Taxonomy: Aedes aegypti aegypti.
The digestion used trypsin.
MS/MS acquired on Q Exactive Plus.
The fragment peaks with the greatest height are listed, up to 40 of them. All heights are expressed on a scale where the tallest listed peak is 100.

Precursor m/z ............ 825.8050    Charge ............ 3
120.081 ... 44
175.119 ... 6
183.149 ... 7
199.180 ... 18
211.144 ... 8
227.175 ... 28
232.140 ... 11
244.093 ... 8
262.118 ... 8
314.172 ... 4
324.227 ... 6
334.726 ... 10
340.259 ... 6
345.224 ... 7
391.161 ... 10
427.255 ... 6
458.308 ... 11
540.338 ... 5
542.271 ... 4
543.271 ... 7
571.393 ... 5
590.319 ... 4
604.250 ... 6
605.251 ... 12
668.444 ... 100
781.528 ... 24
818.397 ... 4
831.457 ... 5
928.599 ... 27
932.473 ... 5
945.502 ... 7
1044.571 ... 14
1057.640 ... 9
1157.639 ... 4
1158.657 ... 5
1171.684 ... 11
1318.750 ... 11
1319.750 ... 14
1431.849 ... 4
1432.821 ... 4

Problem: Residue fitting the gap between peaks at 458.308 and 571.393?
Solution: That is a gap of 113.085, so it matches leucine or isoleucine (L/I) (residue mass 113.084).

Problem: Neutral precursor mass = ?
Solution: By the relation M = (m/z − 1.00728) × 3, M is 2474.393 Da.

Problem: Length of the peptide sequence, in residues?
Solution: A total of 21 residues.

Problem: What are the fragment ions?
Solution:
- 175.119: y1
- 232.140: y2
- 345.224: y3
- 458.308: y4
- 571.393: y5
- 668.444: y6
- 334.726: y6^2+
- 781.528: y7
- 928.599: y8
- 1057.640: y9
- 1171.684: y10
- 1318.750: y11
- 227.175: b2
- 340.259: b3
- 540.338: b5
- 831.457: b7
- 945.502: b8
- 1044.571: b9
- 199.180: a2
- 183.149: int(LP-28)
- 211.144: int(LP)
- 244.093: int(NE)
- 262.118: int(FN)
- 314.172: int(IAE)
- 324.227: int(LPI)
- 391.161: int(FNE)
- 427.255: int(LIAE)
- 120.081: F immonium
- 1319.750: y11 isotope

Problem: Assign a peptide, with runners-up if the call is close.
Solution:
1. ILIAEYQNVIFNEFLPILLGR, high

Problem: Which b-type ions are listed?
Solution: b2, b3, b5, b7, b8 and b9.